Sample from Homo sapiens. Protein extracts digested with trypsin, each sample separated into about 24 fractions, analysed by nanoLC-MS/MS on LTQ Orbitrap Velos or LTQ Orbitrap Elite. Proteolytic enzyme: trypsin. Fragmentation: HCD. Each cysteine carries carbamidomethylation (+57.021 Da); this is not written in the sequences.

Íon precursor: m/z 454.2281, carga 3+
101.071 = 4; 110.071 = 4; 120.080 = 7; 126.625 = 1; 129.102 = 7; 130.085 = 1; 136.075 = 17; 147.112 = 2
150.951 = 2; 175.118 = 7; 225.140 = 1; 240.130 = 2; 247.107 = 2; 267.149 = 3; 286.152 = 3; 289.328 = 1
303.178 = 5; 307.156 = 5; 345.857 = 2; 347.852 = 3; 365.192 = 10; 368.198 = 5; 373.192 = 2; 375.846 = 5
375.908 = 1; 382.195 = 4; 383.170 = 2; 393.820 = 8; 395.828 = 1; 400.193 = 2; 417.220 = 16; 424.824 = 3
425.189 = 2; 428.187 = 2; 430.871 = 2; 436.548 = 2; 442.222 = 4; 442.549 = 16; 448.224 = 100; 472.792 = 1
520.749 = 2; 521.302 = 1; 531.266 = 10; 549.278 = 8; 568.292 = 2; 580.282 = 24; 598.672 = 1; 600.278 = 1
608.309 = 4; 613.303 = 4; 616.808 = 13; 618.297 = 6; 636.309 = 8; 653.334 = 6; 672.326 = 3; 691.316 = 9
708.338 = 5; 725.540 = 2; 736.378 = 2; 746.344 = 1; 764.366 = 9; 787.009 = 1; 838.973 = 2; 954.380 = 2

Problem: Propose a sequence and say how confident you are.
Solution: QPRPSSQYNQR (confident, 99%)

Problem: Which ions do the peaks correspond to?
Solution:
175.118: y1
303.178: y2
417.220: y3
580.282: y4
708.338: y5
616.808: y10²⁺
653.334: b6
286.152: y2-NH3
400.193: y3-NH3
691.316: y5-NH3
365.192: b3-NH3
549.278: b5-NH3
636.309: b6-NH3
764.366: b7-NH3
382.195: b7-H2O²⁺
520.749: b9-H2O²⁺
101.071: a1
448.224: precursor-H2O³⁺
136.075: immonium Y

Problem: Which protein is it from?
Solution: Rho GTPase-activating protein 4 (ARHGAP4, P98171), residues 493 to 503.

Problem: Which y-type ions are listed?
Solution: y1, y2, y3, y4, y5 and y10.